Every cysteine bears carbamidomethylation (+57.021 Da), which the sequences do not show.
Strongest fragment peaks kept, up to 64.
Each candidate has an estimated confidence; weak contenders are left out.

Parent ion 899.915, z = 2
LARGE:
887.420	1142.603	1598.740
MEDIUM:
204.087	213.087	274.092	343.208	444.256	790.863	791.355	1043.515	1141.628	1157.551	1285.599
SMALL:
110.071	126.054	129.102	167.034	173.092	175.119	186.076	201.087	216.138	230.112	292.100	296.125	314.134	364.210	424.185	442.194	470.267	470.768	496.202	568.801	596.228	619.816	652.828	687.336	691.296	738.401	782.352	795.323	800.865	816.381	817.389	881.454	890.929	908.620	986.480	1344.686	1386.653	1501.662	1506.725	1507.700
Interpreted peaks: 175.119 -> y1, 343.208 -> y3, 444.256 -> y4, 687.336 -> y6, 816.381 -> y7, 887.420 -> y8, 986.480 -> y9, 1043.515 -> y10, 1157.551 -> y11, 1285.599 -> y12, 1386.653 -> y13, 1501.662 -> y14, 1598.740 -> y15, 201.087 -> b2, 790.863 -> y15-H2O^2, 791.355 -> y15-NH3^2, 496.202 -> b5-H2O, 795.323 -> b8-H2O, 173.092 -> a2, 213.087 -> int PD, 230.112 -> int TQ, 296.125 -> int PDT-H2O, 314.134 -> int PDT, 442.194 -> int PDTQ
Putative IDs:
* EAPDTQNGVAENETPAR	99%
Modified residues: none
Chemical formula: C72H115N23O31
Theoretical neutral mass: 1797.8129 Da
Explained intensity: 67%
Bonds covered: 13 of 16
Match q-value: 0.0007
Source protein: Raftlin (RFTN1, Q7SZI5)
Protein's organism: Gallus gallus
Precursor neutral mass: 1797.815 Da
Order taken from the database: E1-A2, N12-E13, P15-A16

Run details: The sample under study is from Gallus gallus. The sample: material: mitotic chromosome scaffold; silac mix: SMC2 on versus SMC2 off. The digest was prepared with trypsin. Which instrument? LTQ Orbitrap Velos.